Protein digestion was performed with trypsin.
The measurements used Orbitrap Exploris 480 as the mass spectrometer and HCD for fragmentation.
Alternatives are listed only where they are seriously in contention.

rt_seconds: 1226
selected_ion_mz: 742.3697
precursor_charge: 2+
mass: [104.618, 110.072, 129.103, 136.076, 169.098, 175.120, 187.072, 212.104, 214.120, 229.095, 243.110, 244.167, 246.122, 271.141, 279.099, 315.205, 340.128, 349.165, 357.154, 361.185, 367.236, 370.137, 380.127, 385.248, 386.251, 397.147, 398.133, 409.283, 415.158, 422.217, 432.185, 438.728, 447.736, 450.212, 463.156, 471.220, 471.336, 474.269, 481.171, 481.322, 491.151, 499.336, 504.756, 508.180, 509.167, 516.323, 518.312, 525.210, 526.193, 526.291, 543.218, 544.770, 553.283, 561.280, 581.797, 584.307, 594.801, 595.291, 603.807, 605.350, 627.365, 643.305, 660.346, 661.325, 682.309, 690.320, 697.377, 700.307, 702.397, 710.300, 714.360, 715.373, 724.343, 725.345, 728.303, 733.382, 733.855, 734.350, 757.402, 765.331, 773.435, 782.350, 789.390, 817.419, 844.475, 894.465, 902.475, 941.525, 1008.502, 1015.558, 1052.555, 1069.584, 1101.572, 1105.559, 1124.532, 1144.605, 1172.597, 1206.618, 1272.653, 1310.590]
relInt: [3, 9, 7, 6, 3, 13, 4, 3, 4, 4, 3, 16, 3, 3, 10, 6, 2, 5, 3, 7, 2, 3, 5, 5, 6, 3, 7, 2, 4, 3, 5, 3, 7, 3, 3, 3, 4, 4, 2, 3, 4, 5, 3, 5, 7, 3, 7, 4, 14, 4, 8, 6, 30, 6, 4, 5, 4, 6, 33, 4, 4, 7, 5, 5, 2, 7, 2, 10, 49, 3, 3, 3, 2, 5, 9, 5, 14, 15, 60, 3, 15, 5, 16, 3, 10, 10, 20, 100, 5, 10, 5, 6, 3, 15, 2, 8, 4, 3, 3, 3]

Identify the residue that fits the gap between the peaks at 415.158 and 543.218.
The two peaks differ by 128.060; this matches glutamine (Q), residue mass 128.059.

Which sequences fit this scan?
1. GEGGNQPAAPSPFVR	very strong

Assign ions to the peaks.
175.120 (y_1); 187.072 (b_2); 229.095 (int. GGN); 357.154 (int. GGNQ); 397.147 (b_5-H2O); 398.133 (b_5-NH3); 415.158 (b_5); 518.312 (y_4); 525.210 (b_6-H2O); 526.193 (b_6-NH3); 526.291 (y_10-H2O 2+); 543.218 (b_6); 702.397 (y_6); 733.855 (precursor-NH3 2+); 734.350 (precursor-NH3 2+ 13C); 773.435 (y_7); 782.350 (b_9); 844.475 (y_8); 941.525 (y_9); 1052.555 (y_10-NH3); 1069.584 (y_10)

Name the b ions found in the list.
b2, b5, b6 and b9.

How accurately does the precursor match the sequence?
theoretical_mz=742.3680; error=+2.2 ppm.

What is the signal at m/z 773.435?
The signal at m/z 773.435 corresponds to y_7, namely the last 7 residues (APSPFVR), charge 1+.